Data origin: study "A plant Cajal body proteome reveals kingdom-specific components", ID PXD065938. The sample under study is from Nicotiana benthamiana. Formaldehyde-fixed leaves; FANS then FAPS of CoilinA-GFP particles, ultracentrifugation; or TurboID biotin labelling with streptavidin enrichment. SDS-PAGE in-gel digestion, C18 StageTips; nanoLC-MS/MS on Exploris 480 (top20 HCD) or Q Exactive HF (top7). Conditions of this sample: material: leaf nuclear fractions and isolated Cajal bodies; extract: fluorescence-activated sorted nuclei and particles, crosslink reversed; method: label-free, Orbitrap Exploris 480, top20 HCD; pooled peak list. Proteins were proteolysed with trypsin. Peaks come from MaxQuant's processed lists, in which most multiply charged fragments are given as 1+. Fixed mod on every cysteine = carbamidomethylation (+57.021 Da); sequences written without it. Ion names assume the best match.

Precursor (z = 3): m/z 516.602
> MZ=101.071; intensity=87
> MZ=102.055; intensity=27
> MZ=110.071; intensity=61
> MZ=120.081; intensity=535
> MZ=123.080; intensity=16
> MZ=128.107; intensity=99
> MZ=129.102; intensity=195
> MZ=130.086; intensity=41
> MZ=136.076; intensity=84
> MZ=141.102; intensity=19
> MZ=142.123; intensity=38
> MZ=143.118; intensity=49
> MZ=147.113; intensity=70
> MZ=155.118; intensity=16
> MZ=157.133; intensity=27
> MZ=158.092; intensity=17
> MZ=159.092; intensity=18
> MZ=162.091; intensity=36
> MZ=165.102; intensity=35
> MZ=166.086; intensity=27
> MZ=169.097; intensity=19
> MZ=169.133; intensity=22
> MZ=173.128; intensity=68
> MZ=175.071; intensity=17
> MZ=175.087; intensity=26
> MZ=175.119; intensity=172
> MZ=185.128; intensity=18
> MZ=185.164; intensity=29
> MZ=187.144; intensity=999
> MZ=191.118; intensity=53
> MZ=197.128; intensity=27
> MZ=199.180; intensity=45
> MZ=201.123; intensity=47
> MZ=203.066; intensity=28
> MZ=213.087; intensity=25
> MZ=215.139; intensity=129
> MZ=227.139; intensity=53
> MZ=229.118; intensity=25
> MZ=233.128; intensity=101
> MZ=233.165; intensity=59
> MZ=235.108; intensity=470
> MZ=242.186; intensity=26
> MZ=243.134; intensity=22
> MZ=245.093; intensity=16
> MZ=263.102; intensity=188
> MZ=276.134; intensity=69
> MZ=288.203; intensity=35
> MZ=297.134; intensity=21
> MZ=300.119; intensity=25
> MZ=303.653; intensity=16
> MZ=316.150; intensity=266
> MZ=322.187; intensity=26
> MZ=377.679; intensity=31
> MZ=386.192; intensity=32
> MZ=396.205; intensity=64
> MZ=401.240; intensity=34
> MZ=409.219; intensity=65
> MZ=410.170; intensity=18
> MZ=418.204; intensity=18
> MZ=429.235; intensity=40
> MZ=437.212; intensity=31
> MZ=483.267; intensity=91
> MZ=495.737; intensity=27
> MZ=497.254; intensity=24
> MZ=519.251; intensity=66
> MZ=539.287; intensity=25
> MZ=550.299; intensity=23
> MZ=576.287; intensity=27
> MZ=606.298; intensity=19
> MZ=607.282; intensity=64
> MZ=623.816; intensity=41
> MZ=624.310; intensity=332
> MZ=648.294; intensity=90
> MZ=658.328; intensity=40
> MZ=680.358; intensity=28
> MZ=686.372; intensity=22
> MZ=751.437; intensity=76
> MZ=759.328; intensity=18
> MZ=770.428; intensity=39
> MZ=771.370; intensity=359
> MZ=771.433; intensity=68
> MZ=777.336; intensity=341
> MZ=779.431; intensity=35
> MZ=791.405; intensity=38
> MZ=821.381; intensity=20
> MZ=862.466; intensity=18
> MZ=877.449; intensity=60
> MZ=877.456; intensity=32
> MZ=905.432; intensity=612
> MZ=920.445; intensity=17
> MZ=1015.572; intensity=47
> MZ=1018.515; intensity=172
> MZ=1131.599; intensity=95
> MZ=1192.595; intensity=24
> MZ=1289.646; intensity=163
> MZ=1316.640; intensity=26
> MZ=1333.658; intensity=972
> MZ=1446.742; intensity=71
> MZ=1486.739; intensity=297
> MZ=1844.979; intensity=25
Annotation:
101.07 → Q immonium
102.06 → E immonium
158.09 → y1-NH3
173.13 → internal IS-CO
175.07 → internal SD-CO
175.12 → y1
187.14 → a2
197.13 → b2-H2O
201.12 → internal IS
203.07 → internal SD
215.14 → b2
229.12 → internal DL
242.19 → internal IK
316.15 → internal ISD
418.20 → y3
429.24 → internal ISDL
519.25 → y4
623.82 → y10²⁺
648.29 → y5
658.33 → y11-H2O²⁺
759.33 → y6-H2O
777.34 → y6
905.43 → y7
1018.52 → y8
1131.60 → y9
1316.64 → y11-NH3
1333.66 → y11
1446.74 → y12
Sequences that fit:
1) TISDLIKEETQDR (firm)
Elemental formula: C64H110N18O26; Calculated monoisotopic mass: 1546.7839 Da; Matched intensity: 48%; Residues whose order the peaks leave open: Q11-D12